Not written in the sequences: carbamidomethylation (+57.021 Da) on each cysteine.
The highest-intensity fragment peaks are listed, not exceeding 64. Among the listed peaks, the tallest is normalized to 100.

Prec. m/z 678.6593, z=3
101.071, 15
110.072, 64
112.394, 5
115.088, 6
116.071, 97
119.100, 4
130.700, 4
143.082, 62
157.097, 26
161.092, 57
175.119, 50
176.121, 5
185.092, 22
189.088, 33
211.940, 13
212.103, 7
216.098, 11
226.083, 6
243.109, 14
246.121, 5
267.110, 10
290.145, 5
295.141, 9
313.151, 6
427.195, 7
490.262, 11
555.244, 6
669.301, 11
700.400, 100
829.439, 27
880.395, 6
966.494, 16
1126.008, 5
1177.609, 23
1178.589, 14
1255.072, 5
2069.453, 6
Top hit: STPSQNQNPNHEPLSIDR
How sure: good, 90%
Modifications: none
Bonds covered: 8 of 17
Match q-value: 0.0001
Species: Cupriavidus necator
Residues whose order the peaks leave open: S1-T2, P3-N8, P9-N10, P13-L14, S15-I16
Annotated peaks:
101.071, 15 <immonium Q>
110.072, 64 <immonium H>
112.394, 5 <?>
115.088, 6 <?>
116.071, 97 <?>
119.100, 4 <?>
130.700, 4 <?>
143.082, 62 <?>
157.097, 26 <internal PS-CO>
161.092, 57 <a2>
175.119, 50 <y1>
176.121, 5 <y1 iso1>
185.092, 22 <internal PS>
189.088, 33 <b2>
211.940, 13 <?>
212.103, 7 <internal NP>
216.098, 11 <internal SQ>
226.083, 6 <?>
243.109, 14 <internal QN>
246.121, 5 <?>
267.110, 10 <internal HE>
290.145, 5 <y2>
295.141, 9 <internal PSQ-H2O>
313.151, 6 <internal PSQ>
427.195, 7 <internal PSQN>
490.262, 11 <y4>
555.244, 6 <?>
669.301, 11 <?>
700.400, 100 <y6>
829.439, 27 <y7>
880.395, 6 <?>
966.494, 16 <y8>
1126.008, 5 <?>
1177.609, 23 <y10>
1178.589, 14 <?>
1255.072, 5 <?>
2069.453, 6 <?>

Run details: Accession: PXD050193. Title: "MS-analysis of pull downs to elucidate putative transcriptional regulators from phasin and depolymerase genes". Taxonomy: Cupriavidus necator H16. Conditions of this sample: strain: Re2058/pCB113 (derived from H16); material: promoter pull-down eluate from crude protein extract; medium: mineral salts medium with canola oil and urea; treatment: promoter DNA pull-down. Proteolysis was carried out with trypsin. Mass spectrometer used: Q Exactive HF. Charge deconvolution was applied to those fragments whose charge was readable.